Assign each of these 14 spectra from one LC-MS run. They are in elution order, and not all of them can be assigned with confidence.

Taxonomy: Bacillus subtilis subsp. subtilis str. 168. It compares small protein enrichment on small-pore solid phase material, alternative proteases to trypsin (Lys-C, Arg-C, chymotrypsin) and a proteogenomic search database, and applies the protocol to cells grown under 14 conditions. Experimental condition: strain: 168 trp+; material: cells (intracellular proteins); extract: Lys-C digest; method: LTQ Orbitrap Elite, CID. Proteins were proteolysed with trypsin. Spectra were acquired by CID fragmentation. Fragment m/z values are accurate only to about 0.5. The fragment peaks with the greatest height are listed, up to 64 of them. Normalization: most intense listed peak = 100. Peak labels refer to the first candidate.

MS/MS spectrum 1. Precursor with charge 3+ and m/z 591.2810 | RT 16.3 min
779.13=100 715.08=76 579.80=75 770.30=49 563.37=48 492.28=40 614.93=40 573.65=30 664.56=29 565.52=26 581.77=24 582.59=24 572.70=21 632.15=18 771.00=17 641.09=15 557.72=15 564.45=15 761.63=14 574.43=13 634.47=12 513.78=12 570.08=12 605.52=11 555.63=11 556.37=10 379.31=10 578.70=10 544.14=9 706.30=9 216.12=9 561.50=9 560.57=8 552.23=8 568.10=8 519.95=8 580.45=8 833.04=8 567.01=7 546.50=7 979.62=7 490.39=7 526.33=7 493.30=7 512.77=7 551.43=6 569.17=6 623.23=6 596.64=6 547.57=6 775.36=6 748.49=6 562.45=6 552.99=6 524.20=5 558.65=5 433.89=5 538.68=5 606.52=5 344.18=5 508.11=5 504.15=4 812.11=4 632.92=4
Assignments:
b2	216.12
b3	344.18
y3	379.31
y4	492.28
y4 isotope	493.30
b9 2+	512.77
b5-H2O	526.33
b5	544.14
y10-H2O 2+	556.37
y15 3+	557.72
y5	563.37
y5 isotope	564.45
y10 2+	565.52
b10 2+	570.08
b11 2+	605.52
y11 2+	614.93
y6	634.47
b12 2+	641.09
y12 2+	664.56
y13 2+	715.08
y7	748.49
b14 2+	775.36
y14 2+	779.13
Best match: TNQTVVHEDNAAIRGM(ox) (prob. 90%)
Chemical formula: C71H118N24O27S
Calculated monoisotopic mass: 1770.8319 Da
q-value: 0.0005
Protein match: Large ribosomal subunit protein uL30 (rpmD, P19947)
Specificity: one end was not made by the enzyme

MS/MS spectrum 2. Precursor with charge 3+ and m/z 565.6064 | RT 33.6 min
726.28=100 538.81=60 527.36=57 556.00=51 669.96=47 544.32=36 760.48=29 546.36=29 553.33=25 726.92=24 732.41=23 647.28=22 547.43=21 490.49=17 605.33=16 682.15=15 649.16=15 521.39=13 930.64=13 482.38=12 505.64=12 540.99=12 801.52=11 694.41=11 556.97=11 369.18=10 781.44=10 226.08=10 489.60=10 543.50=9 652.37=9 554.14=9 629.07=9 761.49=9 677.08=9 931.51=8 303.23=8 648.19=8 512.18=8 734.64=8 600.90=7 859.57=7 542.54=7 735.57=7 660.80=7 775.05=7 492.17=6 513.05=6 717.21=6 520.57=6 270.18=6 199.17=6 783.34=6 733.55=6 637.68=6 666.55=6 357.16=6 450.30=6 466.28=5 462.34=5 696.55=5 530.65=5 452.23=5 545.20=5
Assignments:
b2-H2O	226.08
y2	303.23
b3	357.16
y12 3+	527.36
y8 2+	540.99
y9 2+	605.33
y5	652.37
y10 2+	669.96
y11 2+	726.28
b12 2+	775.05
y6	781.44
b6-H2O	783.34
b6	801.52
Best match: DKLEEWIEM(ox)SN(deam)RK (prob. 98%)
Chemical formula: C72H115N19O26S
Calculated monoisotopic mass: 1693.7981 Da
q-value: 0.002
Protein match: General stress protein 13 (yugI, P80870)

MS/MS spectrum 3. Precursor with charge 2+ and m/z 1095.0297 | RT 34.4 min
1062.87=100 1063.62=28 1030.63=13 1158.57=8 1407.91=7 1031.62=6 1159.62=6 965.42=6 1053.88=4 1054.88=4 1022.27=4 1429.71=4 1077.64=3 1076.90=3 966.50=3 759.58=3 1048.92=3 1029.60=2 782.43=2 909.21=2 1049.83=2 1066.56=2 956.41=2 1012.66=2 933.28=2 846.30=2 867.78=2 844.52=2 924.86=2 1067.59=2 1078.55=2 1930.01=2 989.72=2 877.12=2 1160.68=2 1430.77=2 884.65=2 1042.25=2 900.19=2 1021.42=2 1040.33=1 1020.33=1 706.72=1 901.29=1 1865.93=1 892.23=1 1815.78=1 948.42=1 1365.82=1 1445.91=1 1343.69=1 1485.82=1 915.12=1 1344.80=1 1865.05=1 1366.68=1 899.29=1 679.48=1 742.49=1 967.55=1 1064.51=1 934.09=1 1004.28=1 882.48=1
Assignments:
y7	759.58
b8	1029.60
y10	1030.63
y10 isotope	1031.62
b9	1158.57
b12	1429.71
b12 isotope	1430.77
Best match: M(ox)REYFTGQEPSSPSMALLK at M+1 (prob. 99%)
Chemical formula: C95H150N24O31S2
Calculated monoisotopic mass: 2187.0340 Da
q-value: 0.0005
Protein match: Bacilliredoxin BrxA (brxA, P54170)

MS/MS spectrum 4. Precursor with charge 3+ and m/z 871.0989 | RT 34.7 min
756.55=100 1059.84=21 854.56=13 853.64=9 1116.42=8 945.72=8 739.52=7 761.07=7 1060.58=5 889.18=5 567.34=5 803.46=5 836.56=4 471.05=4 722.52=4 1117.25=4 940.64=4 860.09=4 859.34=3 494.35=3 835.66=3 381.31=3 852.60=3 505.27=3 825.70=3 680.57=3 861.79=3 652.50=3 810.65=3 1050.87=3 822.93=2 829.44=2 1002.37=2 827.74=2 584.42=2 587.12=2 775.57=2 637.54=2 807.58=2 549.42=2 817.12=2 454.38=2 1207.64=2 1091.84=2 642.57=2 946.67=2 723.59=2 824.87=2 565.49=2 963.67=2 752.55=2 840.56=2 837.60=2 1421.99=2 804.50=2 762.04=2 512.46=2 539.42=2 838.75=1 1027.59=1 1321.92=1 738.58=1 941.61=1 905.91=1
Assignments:
y3	381.31
y4	494.35
y6	722.52
y6 isotope	723.59
b13 2+	761.07
b7	803.46
b7 isotope	804.50
y7	835.66
y14 2+	836.56
b15 2+	889.18
b8	940.64
b8 isotope	941.61
b9	1027.59
b18 2+	1059.84
b19 2+	1116.42
Best match: (+26)-RGMMTTVHSYTNDQQILDLPHK (prob. 75%)

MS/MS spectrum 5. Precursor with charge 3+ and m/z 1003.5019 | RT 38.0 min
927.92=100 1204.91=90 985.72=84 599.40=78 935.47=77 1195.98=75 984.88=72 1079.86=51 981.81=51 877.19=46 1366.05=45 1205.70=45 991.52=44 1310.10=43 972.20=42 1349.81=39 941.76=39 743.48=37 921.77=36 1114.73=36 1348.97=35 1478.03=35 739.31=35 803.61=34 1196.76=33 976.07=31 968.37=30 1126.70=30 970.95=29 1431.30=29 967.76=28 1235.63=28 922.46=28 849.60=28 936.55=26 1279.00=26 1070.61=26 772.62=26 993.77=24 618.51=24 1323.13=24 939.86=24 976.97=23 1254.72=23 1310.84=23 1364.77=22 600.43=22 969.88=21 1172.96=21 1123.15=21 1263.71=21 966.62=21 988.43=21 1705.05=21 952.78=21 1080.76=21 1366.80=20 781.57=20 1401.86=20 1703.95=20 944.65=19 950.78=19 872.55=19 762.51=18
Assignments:
y5	599.40
y5 isotope	600.43
b11 2+	618.51
y6	762.51
b7	781.57
b14 2+	803.61
y7	849.60
b15 2+	877.19
y23 3+	927.92
b9	993.77
b18 2+	1079.86
b19 2+	1123.15
y9	1126.70
b20 2+	1204.91
y10	1254.72
y21 2+	1279.00
b22 2+	1310.10
b12	1348.97
y11	1401.86
b13	1478.03
Best match: LIHSSSRPDELIEQM(ox)QNYSYPILEK at M+2 (prob. 60%) / LIHSSSRPDELIEQ(deam)M(ox)QNYSYPILEK at M+1 (prob. 30%) / LIHSSSRPDELIEQM(ox)Q(deam)NYSYPILEK at M+1 (prob. 5%)
Deamidation and a 13C precursor both add about 1 Da.
Protein match: LOG family protein YvdD (yvdD, O06986)

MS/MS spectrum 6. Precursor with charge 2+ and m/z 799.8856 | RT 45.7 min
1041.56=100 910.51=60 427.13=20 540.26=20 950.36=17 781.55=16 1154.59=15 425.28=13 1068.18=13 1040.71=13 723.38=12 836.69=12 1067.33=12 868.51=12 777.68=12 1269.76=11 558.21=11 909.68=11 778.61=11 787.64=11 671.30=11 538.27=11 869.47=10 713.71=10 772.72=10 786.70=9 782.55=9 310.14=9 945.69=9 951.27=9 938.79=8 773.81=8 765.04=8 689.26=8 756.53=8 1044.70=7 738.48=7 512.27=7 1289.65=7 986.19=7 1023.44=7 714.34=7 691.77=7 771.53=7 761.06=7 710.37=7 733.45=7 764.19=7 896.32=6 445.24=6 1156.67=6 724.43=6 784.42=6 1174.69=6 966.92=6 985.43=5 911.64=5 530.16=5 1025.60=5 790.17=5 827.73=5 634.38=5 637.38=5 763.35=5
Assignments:
y2	310.14
y3	425.28
b4	445.24
y9-H2O 2+	512.27
y4	538.27
b5-H2O	540.26
b5	558.21
y5	637.38
b6-H2O	671.30
b6	689.26
y6	738.48
y8	910.51
y8 isotope	911.64
y9-H2O	1023.44
y9	1041.56
y10	1154.59
b11-H2O	1156.67
b11	1174.69
y11	1269.76
b12	1289.65
Best match: ESLDIMN(deam)GTVIDYK (prob. 98%)
Chemical formula: C69H111N15O26S
Calculated monoisotopic mass: 1597.7545 Da
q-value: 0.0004
Protein match: Uncharacterized protein SufA (sufA, O32113)

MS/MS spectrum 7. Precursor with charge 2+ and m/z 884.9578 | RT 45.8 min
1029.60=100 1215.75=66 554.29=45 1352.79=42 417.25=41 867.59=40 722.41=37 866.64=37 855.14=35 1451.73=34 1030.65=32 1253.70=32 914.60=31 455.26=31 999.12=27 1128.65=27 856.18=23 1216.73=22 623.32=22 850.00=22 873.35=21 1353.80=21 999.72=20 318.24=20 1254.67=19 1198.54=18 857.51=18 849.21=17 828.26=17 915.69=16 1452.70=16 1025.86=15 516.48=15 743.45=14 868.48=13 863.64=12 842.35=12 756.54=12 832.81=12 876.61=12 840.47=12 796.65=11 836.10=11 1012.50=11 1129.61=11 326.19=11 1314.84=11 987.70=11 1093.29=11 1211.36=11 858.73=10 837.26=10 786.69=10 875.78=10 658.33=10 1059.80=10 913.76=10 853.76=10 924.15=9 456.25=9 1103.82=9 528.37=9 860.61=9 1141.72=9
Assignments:
y3	318.24
b3	326.19
y4	417.25
b4	455.26
b4 isotope	456.25
y5	516.48
b5	554.29
b6-H2O	623.32
b7-H2O or y14 2+	722.41
y7	743.45
y8-NH3	840.47
y8	857.51
y9	914.60
y9 isotope	915.69
y10	1029.60
y10 isotope	1030.65
y11	1128.65
y11 isotope	1129.61
y12	1215.75
y12 isotope	1216.73
b12	1253.70
b12 isotope	1254.67
y13	1314.84
b13	1352.79
b13 isotope	1353.80
b14	1451.73
b14 isotope	1452.70
Best match: (+26)-LDAEVSVDGNNLVVNGK (prob. 85%)
Calculated monoisotopic mass: 1767.9003 Da
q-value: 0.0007
Protein match: Glyceraldehyde-3-phosphate dehydrogenase 1 (gapA, P09124)

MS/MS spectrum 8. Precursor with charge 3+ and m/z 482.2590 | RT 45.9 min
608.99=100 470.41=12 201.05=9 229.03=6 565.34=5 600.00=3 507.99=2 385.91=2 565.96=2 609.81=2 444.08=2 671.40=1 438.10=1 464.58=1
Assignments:
a2	201.05
b2	229.03
y9 2+	565.34
y10-H2O 2+	600.00
y10 2+	608.99
Best match: DLSDDELRQLLK (prob. 90%)
Chemical formula: C61H105N17O23
Calculated monoisotopic mass: 1443.7569 Da
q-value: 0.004
Protein match: HTH-type transcriptional regulator GlnR (glnR, P37582)
Specificity: one end was not made by the enzyme

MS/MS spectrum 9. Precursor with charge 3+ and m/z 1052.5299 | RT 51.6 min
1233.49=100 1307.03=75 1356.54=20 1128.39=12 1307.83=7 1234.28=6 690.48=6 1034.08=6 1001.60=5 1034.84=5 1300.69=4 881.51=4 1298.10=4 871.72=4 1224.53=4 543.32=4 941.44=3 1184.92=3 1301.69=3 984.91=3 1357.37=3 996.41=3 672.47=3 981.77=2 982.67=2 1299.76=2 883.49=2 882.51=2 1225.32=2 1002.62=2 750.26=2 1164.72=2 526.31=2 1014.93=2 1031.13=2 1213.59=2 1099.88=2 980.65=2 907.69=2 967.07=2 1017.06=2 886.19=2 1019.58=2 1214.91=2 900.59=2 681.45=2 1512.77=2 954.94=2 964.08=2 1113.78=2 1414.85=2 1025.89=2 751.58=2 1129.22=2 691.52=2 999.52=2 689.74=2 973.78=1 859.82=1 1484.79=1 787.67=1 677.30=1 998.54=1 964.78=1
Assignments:
b5-NH3	526.31
b5	543.32
b6-H2O	672.47
b6	690.48
b6 isotope	691.52
b8-NH3	883.49
y9	1001.60
y9 isotope	1002.62
y22 2+	1128.39
y10	1164.72
y24 2+	1233.49
y25 2+	1307.03
y26 2+	1356.54
Best match: SDLQVFPIGLGTNAVGGHN(deam)LYPNLNEETGK (prob. 85%)
Chemical formula: C139H215N37O47
Calculated monoisotopic mass: 3154.5571 Da
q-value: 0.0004
Protein match: Aldo-keto reductase IolS (iolS, P46336)

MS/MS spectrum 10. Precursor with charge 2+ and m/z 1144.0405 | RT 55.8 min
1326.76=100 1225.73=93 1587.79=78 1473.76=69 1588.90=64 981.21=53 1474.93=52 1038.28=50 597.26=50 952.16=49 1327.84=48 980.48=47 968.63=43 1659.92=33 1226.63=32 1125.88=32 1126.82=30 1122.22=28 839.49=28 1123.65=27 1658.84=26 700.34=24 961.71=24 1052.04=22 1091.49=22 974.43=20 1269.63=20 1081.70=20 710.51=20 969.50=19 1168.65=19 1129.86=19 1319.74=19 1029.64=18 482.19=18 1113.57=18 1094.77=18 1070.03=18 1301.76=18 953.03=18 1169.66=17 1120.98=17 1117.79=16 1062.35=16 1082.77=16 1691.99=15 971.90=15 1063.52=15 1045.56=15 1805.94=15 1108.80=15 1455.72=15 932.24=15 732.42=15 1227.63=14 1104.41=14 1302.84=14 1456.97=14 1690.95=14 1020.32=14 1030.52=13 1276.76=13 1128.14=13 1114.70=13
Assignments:
y3 or b5	482.19
y4	597.26
b7	700.34
y5	710.51
y6	839.49
y16 2+	952.16
b9	961.71
y7	968.63
y7 isotope	969.50
y17 2+	980.48
y18 2+	1038.28
b10-NH3	1045.56
y8	1081.70
y8 isotope	1082.77
y19 2+	1094.77
y9	1168.65
y9 isotope	1169.66
y10	1225.73
y10 isotope	1226.63
b13-H2O	1301.76
b13-H2O isotope	1302.84
b13	1319.74
y11	1326.76
y11 isotope	1327.84
y12-H2O	1455.72
y12	1473.76
y12 isotope	1474.93
y13	1587.79
y13 isotope	1588.90
y14	1658.84
y14 isotope	1659.92
b16	1690.95
b16 isotope	1691.99
y15 or b17	1805.94
Best match: VIDGPFANFTGSIEEIDYD(cam)K (prob. 45%) / VIDGPFANFTGSIEEID(cam)YDK (prob. 25%)
The peaks do not settle the modification site.

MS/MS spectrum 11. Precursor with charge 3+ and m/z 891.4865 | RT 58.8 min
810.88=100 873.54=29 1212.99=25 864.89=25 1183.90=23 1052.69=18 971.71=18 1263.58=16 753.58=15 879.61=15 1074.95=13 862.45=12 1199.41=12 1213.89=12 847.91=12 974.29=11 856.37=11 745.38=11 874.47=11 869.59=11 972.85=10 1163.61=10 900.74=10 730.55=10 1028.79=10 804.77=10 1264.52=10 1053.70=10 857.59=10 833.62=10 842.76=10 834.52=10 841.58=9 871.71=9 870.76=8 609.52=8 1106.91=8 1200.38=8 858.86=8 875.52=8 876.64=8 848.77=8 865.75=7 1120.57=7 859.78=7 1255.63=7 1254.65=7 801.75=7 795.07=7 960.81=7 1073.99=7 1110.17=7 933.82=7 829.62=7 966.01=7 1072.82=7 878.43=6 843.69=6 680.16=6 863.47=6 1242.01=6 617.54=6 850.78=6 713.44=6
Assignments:
y10 2+	609.52
y5	617.54
y6	730.55
b6	753.58
y14 2+ or y21 3+	810.88
b7-NH3	833.62
y8 or b17 2+	971.71
b9	1052.69
b9 isotope	1053.70
b20 2+	1163.61
b21 2+	1212.99
b22 2+	1263.58
Best match: LELRQLPSDASEDFVQILRNVTK at M+1 (prob. 95%)
Chemical formula: C117H195N33O38
Calculated monoisotopic mass: 2670.4341 Da
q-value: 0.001
Protein match: PTS system fructose-specific EIIB component (levE, P26380)

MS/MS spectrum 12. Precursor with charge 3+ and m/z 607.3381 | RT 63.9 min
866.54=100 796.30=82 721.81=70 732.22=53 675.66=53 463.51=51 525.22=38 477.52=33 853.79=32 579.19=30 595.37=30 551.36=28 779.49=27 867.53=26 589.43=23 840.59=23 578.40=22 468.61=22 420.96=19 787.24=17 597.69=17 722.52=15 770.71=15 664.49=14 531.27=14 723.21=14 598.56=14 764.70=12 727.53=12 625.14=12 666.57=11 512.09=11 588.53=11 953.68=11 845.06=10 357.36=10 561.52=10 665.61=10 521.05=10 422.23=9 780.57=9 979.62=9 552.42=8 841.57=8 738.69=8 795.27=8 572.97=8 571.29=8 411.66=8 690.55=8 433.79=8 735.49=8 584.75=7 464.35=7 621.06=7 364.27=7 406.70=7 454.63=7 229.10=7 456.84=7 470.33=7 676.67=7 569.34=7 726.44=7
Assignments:
b2	229.10
b3	357.36
b6 2+	364.27
b7 2+	420.96
y4	422.23
y8 2+	433.79
b8-H2O 2+	468.61
b4	470.33
b8 2+	477.52
b9-H2O 2+	512.09
b9 2+	521.05
y5	551.36
y5 isotope	552.42
b5	571.29
b10 2+	578.40
y11 2+	625.14
y6	664.49
y12-H2O 2+	666.57
y12 2+	675.66
b12-H2O 2+	690.55
b6	727.53
y13 2+	732.22
y7	779.49
y7 isotope	780.57
y14 2+	796.30
b7	840.59
b7 isotope	841.57
y15 2+	853.79
y8	866.54
y8 isotope	867.53
b8	953.68
y9	979.62
Best match: LDQLTRLLSDIEAFGK at M+1 (prob. 50%) / IDQLTRLLSDIEAFGK at M+1 (prob. 50%)
The sequence fits with Ile and with Leu.

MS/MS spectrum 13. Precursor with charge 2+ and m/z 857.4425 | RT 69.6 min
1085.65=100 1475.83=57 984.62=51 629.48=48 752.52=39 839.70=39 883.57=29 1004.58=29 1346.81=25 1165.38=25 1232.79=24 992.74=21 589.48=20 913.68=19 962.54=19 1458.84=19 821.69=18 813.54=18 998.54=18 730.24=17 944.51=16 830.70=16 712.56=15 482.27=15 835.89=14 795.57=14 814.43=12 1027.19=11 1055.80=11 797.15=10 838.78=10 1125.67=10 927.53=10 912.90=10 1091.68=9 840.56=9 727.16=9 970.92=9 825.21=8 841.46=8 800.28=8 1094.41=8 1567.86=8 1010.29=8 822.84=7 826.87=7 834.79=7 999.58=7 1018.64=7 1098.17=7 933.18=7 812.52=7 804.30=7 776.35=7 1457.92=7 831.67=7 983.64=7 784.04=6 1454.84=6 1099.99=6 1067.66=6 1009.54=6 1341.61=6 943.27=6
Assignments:
b4	482.27
y5	589.48
b5	629.48
b6-H2O	712.56
y6	752.52
b7-H2O	813.54
b7-H2O isotope	814.43
y7	883.57
b8-H2O	944.51
b8	962.54
y8	984.62
y9-H2O	1067.66
y9	1085.65
b9	1125.67
y10	1232.79
b11	1341.61
y11	1346.81
b12	1454.84
y12-H2O	1457.92
y12-NH3	1458.84
y12	1475.83
b13	1567.86
Best match: (+26)-LVENFTTMYDTILK (prob. 85%)
Calculated monoisotopic mass: 1712.8695 Da
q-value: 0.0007
Protein match: Large ribosomal subunit protein uL1 (rplA, Q06797)

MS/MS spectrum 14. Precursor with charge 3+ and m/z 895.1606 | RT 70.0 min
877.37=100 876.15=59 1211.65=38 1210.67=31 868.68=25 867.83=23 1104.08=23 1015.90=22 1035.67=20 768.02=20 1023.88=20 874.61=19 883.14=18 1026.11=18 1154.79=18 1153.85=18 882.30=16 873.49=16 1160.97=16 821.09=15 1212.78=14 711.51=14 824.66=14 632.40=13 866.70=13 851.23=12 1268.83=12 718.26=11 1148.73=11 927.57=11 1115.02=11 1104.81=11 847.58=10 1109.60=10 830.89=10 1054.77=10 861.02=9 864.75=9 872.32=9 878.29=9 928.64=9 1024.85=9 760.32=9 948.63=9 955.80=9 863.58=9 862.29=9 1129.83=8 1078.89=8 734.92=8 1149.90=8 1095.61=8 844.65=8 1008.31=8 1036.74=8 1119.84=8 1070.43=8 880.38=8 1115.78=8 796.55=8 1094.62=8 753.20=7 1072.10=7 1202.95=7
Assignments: nothing assigned
Best match: no confident match